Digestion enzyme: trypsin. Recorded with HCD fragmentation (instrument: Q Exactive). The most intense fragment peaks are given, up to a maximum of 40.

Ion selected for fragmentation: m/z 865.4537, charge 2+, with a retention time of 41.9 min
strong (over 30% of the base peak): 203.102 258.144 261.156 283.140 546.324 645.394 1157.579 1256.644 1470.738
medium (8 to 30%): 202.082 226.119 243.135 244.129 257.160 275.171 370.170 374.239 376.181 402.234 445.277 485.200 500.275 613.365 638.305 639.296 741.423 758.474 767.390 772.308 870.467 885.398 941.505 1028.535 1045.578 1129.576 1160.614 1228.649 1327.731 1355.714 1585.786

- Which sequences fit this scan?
  SIPANSDSAEIVTAVQK
Assignment confidence: confident, 99%

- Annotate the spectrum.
  m/z 257.160: y2-H2O
m/z 258.144: y2-NH3
m/z 275.171: y2
m/z 283.140: internal PAN
m/z 370.170: internal PANS
m/z 374.239: y3
m/z 445.277: y4
m/z 485.200: internal PANSD
m/z 546.324: y5
m/z 645.394: y6
m/z 758.474: y7
m/z 1045.578: y10
m/z 1160.614: y11

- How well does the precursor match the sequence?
  Using the theoretical m/z of 865.4520, one obtains an error of +2.0 ppm.